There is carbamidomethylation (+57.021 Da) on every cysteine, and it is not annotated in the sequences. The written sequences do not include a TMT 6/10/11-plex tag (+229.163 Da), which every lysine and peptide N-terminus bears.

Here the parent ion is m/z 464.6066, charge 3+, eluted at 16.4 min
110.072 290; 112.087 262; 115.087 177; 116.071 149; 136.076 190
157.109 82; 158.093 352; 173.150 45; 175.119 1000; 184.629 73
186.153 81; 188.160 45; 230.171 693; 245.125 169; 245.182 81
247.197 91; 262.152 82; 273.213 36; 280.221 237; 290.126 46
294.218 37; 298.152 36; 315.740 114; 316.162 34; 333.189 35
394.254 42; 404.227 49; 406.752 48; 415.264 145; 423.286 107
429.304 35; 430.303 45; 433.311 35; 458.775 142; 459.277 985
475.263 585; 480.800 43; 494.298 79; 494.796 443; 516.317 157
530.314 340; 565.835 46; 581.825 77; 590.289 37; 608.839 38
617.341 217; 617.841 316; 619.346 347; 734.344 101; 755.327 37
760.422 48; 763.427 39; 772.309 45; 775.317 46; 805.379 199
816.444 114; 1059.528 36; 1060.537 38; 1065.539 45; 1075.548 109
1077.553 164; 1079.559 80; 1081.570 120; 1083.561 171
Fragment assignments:
m/z 175.119: y1 +R
m/z 262.152: y2 +S
m/z 333.189: y3 +A
m/z 404.227: y4 +A
m/z 475.263: y5 +A
m/z 590.289: y6 +D
m/z 734.344: y8 +GS
m/z 805.379: y9 +A
m/z 294.218: b1++ +K
m/z 459.277: b5++
m/z 494.796: b6++ +A
m/z 530.314: b7++ +A
m/z 565.835: b8++ +A
m/z 157.109: y1-H2O
m/z 158.093: y1-NH3
m/z 245.125: y2-NH3
m/z 316.162: y3-NH3
m/z 112.087: R-NH3 immonium
m/z 230.171: tag ion
Suggested sequence: KAGSDAAASR
Chance of being right: 99%
Mods: only the fixed ones
Calculated monoisotopic mass: 1390.7934 Da
Precursor error: +3.3 ppm
Cleavages seen: 8 of 9
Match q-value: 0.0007
From protein: Large ribosomal subunit protein eL6 (Rpl6, P47911)
Residues: 18-27
Taxon: Mus musculus
Order taken from the database: G3-S4

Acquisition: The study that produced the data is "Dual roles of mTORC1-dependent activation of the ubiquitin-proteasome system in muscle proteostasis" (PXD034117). This sample is of Mus musculus origin. Sample details: material: skeletal muscle. Enzymatic digestion was performed using trypsin. Instrument: Q Exactive HF.